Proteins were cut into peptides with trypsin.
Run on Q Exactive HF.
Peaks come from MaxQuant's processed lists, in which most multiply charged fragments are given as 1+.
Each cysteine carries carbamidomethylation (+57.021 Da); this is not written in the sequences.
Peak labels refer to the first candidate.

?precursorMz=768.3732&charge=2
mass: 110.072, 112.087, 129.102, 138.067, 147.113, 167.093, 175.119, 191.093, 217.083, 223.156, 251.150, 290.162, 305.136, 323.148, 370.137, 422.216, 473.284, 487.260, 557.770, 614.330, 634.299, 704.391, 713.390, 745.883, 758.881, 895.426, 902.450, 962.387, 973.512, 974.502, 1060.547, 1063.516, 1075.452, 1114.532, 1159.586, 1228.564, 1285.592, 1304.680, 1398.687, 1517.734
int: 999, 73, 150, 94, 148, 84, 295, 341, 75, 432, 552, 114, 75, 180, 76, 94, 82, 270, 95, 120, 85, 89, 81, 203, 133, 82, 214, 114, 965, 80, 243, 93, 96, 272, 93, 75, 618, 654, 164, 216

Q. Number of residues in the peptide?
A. Its length is 13 residues.

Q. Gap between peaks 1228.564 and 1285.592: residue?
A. For a gap of 57.028, the match is glycine (G), with residue mass 57.021.

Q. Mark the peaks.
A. immonium H (110.072); immonium R-NH3 (112.087); y1 (175.119); a2 (223.156); b2 (251.150); b3-H2O (290.162); b4 (422.216); y4 (473.284); y9++ (557.770); b6 (634.299); y7 (902.450); y9 (1114.532); y10 (1228.564); y11 (1285.592); y12 (1398.687)

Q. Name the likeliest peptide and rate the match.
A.
#1 HLGNPDYHEQLGR, 99%

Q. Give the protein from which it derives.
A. PRC domain containing protein (SRIMR7_07940, A0ABY3YXH1), residues 96 to 108.